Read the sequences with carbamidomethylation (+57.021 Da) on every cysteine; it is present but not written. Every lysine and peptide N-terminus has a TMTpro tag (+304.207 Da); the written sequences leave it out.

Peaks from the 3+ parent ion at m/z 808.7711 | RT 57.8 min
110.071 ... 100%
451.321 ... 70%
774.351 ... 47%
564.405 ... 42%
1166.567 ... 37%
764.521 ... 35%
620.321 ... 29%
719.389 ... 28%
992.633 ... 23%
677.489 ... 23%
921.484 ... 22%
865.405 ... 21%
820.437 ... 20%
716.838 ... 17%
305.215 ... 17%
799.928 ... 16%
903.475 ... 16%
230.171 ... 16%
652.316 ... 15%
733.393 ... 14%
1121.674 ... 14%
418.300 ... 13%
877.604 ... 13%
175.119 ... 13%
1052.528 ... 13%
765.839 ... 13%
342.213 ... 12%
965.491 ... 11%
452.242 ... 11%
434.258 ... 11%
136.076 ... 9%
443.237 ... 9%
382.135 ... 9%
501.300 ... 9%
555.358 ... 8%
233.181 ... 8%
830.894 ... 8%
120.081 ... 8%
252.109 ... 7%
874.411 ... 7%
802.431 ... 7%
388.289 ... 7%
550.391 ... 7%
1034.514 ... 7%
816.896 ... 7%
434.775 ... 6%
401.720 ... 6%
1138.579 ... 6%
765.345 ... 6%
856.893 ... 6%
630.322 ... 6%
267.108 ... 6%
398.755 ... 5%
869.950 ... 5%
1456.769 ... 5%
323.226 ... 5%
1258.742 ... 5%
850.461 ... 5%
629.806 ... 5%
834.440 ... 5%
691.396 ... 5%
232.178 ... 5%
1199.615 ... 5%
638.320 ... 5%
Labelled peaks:
H immonium: 110.071
internal NH: 252.109
internal HE: 267.108
tag ion: 305.215
internal HED: 382.135
b1: 434.258
y1: 451.321
y2: 564.405
b3: 620.321
b9++: 652.316
y3: 677.489
a4: 691.396
b10++: 716.838
b4: 719.389
y4: 764.521
b11-H2O++: 765.345
b11-NH3++: 765.839
b11++: 774.351
b5-H2O: 802.431
b5: 820.437
b12++: 830.894
b13-H2O++: 865.405
b13++: 874.411
y5: 877.604
b6-H2O: 903.475
b6: 921.484
y6: 992.633
b7-H2O: 1034.514
b7: 1052.528
y7: 1121.674
a8: 1138.579
b8: 1166.567
y8: 1258.742
Peptide call: EGEVTTMNHEDLSLLK [0.99]
Mass error: +2.1 ppm
Bond coverage: 14 of 15
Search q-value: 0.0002
Protein: ATP-dependent RNA helicase SUPV3L1, mitochondrial (SUPV3L1, Q8IYB8)
Order not fixed by the main ion series: G2-E3

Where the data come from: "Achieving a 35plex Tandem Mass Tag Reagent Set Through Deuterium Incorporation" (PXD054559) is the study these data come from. This sample is of Homo sapiens origin. Experimental condition: material: cells. Protease: trypsin. MS/MS fragmentation: HCD.